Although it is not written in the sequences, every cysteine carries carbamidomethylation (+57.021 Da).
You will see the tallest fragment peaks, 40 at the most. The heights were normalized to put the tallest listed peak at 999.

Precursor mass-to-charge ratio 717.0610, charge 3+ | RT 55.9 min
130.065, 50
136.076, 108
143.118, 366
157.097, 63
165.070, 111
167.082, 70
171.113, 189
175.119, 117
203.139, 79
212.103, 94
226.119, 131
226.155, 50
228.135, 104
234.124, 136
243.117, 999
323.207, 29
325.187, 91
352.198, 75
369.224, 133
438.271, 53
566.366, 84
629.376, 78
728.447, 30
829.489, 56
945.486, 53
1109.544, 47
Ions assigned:
- 175.119: y1
- 369.224: y3
- 629.376: y5
- 728.447: y6
- 829.489: y7
- 226.119: b2
- 325.187: b3
- 438.271: b4
- 352.198: y3-NH3
ID: PQVLIQDESPNVTVFIPPR 0.90
Molecular formula: C98H157N25O29
Explained intensity: 22%
Bonds covered: 8 of 18
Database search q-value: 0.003
Protein's organism: Equus caballus
Stretches of unproven order: P1-Q2, I5-V12, F15-I16

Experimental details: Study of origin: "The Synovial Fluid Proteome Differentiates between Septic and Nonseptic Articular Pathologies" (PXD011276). Origin (species): Equus caballus. Sample conditions: material: synovial fluid; health: osteochondrosis; extract: ProteoMiner low-abundance protein enrichment, on-bead tryptic digest. The protease here was trypsin. The mass spectrometer was Q Exactive.